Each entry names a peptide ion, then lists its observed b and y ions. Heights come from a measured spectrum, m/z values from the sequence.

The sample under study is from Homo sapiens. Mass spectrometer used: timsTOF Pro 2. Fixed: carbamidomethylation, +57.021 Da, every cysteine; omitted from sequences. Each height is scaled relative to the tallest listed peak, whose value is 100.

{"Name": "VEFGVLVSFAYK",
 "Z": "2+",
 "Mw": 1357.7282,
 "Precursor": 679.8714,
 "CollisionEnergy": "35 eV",
 "m_z": [381.213, 528.282, 615.314, 714.382, 827.466, 926.535, 983.556, 1130.625],
 "rel": [60, 100, 10, 86, 96, 23, 97, 65],
 "ann": ["y3", "y4", "y5", "y6", "y7", "y8", "y9", "y10"]}

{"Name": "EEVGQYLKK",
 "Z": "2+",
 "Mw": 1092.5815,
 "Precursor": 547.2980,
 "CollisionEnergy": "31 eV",
 "m_z": [259.092, 388.292, 551.355, 679.414, 736.435, 835.504, 964.546],
 "rel": [80, 43, 56, 43, 100, 93, 51],
 "ann": ["b2", "y3", "y4", "y5", "y6", "y7", "y8"]}

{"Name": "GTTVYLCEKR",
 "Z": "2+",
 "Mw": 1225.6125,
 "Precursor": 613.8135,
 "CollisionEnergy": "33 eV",
 "m_z": [260.124, 303.214, 359.193, 432.257, 522.256, 592.287, 705.371, 868.435, 967.503, 1068.551],
 "rel": [37, 29, 32, 41, 29, 100, 40, 89, 14, 26],
 "ann": ["b3", "y2", "b4", "y3", "b5", "y4", "y5", "y6", "y7", "y8"]}

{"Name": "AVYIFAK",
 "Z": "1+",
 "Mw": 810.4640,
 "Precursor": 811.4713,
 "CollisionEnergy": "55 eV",
 "m_z": [334.176, 365.218, 447.260, 478.302, 594.329, 641.366],
 "rel": [100, 41, 94, 38, 62, 26],
 "ann": ["b3", "y3", "b4", "y4", "b5", "y5"]}

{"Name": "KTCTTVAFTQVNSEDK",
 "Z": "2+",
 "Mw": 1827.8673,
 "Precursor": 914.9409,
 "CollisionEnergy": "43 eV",
 "m_z": [491.228, 592.257, 691.344, 762.381, 819.384, 909.450, 920.432, 1067.500, 1138.537, 1338.654],
 "rel": [74, 100, 74, 45, 54, 25, 79, 86, 60, 24],
 "ann": ["b4", "y5", "b6", "b7", "y7", "b8", "y8", "y9", "y10", "y12"]}

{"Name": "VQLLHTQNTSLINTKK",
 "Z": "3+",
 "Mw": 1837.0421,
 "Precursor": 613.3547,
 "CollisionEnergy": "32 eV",
 "m_z": [275.208, 341.218, 376.255, 454.302, 490.298, 518.283, 603.382, 692.409, 692.881, 716.466, 803.499, 805.965, 869.994, 934.510, 1018.589, 1035.558, 1122.590, 1247.695, 1348.758],
 "rel": [100, 85, 85, 79, 92, 95, 55, 73, 65, 45, 24, 77, 79, 50, 59, 46, 8, 39, 29],
 "ann": ["y2", "b3", "y3", "b4", "y4", "b9^2", "y5", "b6", "y12^2", "y6", "y7", "y14^2", "y15^2", "b8", "y9", "b9", "b10", "y11", "b12"]}

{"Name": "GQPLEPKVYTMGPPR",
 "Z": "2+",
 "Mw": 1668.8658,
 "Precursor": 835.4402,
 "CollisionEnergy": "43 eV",
 "m_z": [283.140, 426.246, 525.267, 557.286, 658.334, 821.397, 849.483, 920.466, 1012.546, 1048.561, 1145.614, 1274.656, 1484.793],
 "rel": [100, 86, 22, 53, 71, 81, 31, 72, 79, 76, 99, 47, 39],
 "ann": ["b3", "y4", "b5", "y5", "y6", "y7", "b8", "y8", "b9", "y9", "y10", "y11", "y13"]}